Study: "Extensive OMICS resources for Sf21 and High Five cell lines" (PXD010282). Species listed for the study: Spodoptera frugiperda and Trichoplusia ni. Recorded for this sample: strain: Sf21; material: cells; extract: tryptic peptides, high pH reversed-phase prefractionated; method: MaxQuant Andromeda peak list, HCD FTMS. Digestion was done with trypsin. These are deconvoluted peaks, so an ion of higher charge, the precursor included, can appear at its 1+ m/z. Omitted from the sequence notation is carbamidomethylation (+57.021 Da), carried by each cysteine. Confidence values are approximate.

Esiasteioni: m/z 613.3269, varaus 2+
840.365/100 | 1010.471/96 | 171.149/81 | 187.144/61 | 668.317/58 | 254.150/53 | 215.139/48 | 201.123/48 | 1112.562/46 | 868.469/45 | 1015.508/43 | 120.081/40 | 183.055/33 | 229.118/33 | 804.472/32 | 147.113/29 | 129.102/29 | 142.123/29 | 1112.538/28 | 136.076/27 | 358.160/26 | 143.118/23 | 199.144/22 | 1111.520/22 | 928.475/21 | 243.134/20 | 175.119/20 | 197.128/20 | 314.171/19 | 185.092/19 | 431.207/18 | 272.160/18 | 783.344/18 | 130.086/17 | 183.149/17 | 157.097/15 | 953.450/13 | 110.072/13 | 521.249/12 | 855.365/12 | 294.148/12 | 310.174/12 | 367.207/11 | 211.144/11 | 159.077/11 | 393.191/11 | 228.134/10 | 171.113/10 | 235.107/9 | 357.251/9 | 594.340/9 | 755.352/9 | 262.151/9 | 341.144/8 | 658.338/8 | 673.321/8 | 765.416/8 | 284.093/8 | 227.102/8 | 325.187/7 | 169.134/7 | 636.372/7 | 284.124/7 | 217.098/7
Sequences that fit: {"IPSYEQFTIK": "almost certain, 99%"}
Monoisotopic mass: 1224.6390 Da
Precursor error: +0.2 ppm
Matched intensity: 20%
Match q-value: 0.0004
Residues whose order the peaks leave open: Q6-I9
Marked peaks:
147.113	y1
636.372	y5
765.416	y6
928.475	y7
1015.508	y8
1112.562	y9
211.144	b2
129.102	y1-H2O
130.086	y1-NH3
310.174	y5-NH3 2+
183.149	a2
120.081	imm. F
136.076	imm. Y